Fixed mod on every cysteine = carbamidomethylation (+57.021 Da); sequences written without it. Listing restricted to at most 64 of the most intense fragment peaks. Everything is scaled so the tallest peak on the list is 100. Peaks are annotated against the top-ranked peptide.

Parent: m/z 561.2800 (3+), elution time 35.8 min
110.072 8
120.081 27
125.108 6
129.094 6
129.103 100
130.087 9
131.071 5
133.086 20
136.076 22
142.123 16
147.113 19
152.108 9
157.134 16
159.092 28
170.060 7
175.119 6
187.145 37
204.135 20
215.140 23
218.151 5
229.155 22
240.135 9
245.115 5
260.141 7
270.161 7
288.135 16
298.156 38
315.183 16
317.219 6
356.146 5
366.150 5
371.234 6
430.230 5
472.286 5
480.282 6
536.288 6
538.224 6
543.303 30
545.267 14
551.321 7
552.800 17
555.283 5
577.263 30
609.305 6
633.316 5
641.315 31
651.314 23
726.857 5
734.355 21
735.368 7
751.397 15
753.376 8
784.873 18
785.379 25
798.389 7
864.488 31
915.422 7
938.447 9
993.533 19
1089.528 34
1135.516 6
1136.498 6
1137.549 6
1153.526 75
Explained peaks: F immonium (120.08), y1-H2O (129.10), y1-NH3 (130.09), y1 (147.11), W immonium (159.09), a2 (187.15), b2 (215.14), int PEE (356.15), y4-CH4SO (472.29), y4 (536.29), y9-CH4SO^2+ (545.27), prec-H2O^3+ (555.28), y9^2+ (577.26), y10^2+ (641.32), y5 (651.31), y11^2+ (734.36), y12^2+ (784.87), y12^2+ iso1 (785.38), y6 (798.39), y9-CH4SO (1089.53), y9-H2O (1135.52), y9-NH3 (1136.50), y9 (1153.53)
Leading candidate: LTWKPEEFDNM[Oxidation]KK 90%
Explained intensity: 54%
Cleavages seen: 8 of 12
Protein: Neuronal acetylcholine receptor subunit beta-2 (CHRNB2, P17787)
Protein's organism: Homo sapiens

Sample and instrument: In terms of species, the sample is from Homo sapiens. The sample was digested using trypsin. Fragmentation technique: HCD.